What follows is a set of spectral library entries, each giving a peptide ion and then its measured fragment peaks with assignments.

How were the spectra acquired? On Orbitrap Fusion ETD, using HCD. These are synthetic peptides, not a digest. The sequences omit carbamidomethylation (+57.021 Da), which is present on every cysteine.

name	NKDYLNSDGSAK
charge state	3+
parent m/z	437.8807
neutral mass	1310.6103
# Product m/z | Relative intensity | Ion
102.056 | 24 | 
110.072 | 18 | 
115.087 | 7 | 
120.082 | 12 | 
129.067 | 7 | 
129.103 | 100 | y(1)-18
130.087 | 31 | y(1)-17
136.077 | 33 | imm Y
141.067 | 14 | internal SA-18
141.103 | 7 | 
147.114 | 64 | y(1)
147.410 | 7 | 
155.083 | 12 | 
157.098 | 20 | 
158.093 | 7 | 
159.078 | 15 | internal SA
169.099 | 11 | 
175.120 | 52 | 
178.223 | 6 | 
185.093 | 22 | 
187.073 | 12 | 
199.109 | 16 | 
200.141 | 7 | y(2)-18
201.124 | 12 | y(2)-17
213.088 | 14 | 
218.151 | 18 | y(2)
226.120 | 14 | b(2)-17
227.104 | 14 | 
241.084 | 7 | 
243.146 | 16 | b(2)
251.103 | 10 | 
260.091 | 6 | internal SDG
272.172 | 6 | 
281.158 | 13 | 
304.166 | 12 | 
305.184 | 14 | y(3)
340.163 | 7 | b(3)-18
344.197 | 6 | y(4)-18
358.174 | 20 | b(3)
362.205 | 54 | y(4)
406.217 | 14 | 
417.178 | 6 | 
421.236 | 12 | 
426.236 | 6 | 
435.190 | 18 | 
472.257 | 6 | 
477.235 | 30 | y(5)
501.266 | 6 | 
504.216 | 15 | 
514.272 | 6 | 
515.279 | 14 | 
521.238 | 57 | b(4)
546.257 | 7 | y(6)-18
562.756 | 14 | 
564.265 | 48 | y(6)
590.294 | 6 | y(11)-18^2
620.270 | 7 | 
634.324 | 12 | b(5)
643.273 | 12 | 
661.277 | 34 | y(7)-17
662.292 | 6 | 
678.311 | 34 | y(7)
689.355 | 15 | 
776.392 | 42 | 
$$$$
How sure: 0.99

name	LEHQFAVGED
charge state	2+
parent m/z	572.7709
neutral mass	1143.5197
# Product m/z | Relative intensity | Ion
102.056 | 27 | imm E
110.072 | 11 | imm H
120.082 | 7 | imm F
129.103 | 12 | internal VG-28
134.046 | 35 | y(1)
141.067 | 15 | 
141.103 | 26 | 
147.114 | 8 | 
157.098 | 11 | internal VG
159.077 | 50 | internal GE-28
169.098 | 13 | 
170.046 | 9 | 
173.093 | 7 | 
175.121 | 9 | 
185.093 | 6 | 
187.073 | 100 | internal GE
201.124 | 13 | 
227.067 | 9 | 
228.135 | 8 | internal AVG
229.119 | 6 | 
245.078 | 66 | y(2)-18
263.088 | 9 | y(2)
266.126 | 16 | internal HQ
272.172 | 7 | 
286.142 | 11 | internal VGE
302.100 | 24 | y(3)-18
320.111 | 18 | y(3)
349.687 | 14 | 
380.195 | 22 | b(3)
395.172 | 8 | internal EHQ
397.222 | 9 | 
413.199 | 6 | internal HQF
419.180 | 7 | y(4)
472.266 | 13 | 
484.234 | 10 | internal HQFA
488.232 | 7 | 
506.264 | 22 | 
508.256 | 34 | b(4)
536.753 | 19 | 
555.303 | 7 | 
567.248 | 7 | 
583.300 | 10 | 
613.274 | 11 | 
627.328 | 8 | a(5)
655.324 | 34 | b(5)
690.324 | 11 | 
698.364 | 10 | a(6)
709.337 | 9 | b(6)-17
712.350 | 10 | 
726.361 | 86 | b(6)
759.437 | 12 | 
771.428 | 8 | 
783.382 | 16 | 
797.424 | 6 | 
803.407 | 11 | 
808.396 | 6 | b(7)-17
825.430 | 40 | b(7)
846.471 | 12 | 
882.450 | 27 | b(8)
912.426 | 8 | 
916.484 | 6 | 
917.482 | 9 | 
943.523 | 13 | 
975.448 | 32 | 
$$$$
How sure: 0.99